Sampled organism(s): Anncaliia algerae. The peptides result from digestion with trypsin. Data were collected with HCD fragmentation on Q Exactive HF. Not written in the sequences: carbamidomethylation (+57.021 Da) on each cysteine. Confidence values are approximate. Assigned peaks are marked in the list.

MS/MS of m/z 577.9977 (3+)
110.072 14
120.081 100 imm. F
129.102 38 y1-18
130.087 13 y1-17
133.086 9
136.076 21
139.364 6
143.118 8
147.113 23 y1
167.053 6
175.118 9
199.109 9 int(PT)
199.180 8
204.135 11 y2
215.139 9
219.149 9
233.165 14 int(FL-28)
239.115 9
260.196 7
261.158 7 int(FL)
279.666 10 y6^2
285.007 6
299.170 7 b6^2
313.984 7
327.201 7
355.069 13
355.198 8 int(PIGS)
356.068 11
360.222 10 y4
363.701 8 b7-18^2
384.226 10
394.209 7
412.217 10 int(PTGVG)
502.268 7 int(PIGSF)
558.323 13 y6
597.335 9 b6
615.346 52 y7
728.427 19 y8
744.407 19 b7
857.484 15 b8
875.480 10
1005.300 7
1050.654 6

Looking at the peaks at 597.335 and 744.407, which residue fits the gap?
The gap amounts to 147.072; the matching residue is phenylalanine (F) at residue mass 147.068.

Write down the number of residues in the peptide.
The peptide has 17 residues.

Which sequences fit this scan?
NKPIGSFLFLGPTGVGK
P(correct): 0.99
Close rivals: nothing close

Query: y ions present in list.
y1, y2, y4, y6, y7 and y8.

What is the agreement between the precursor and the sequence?
m/z calculated: 577.9979. Resulting error: -0.4 ppm.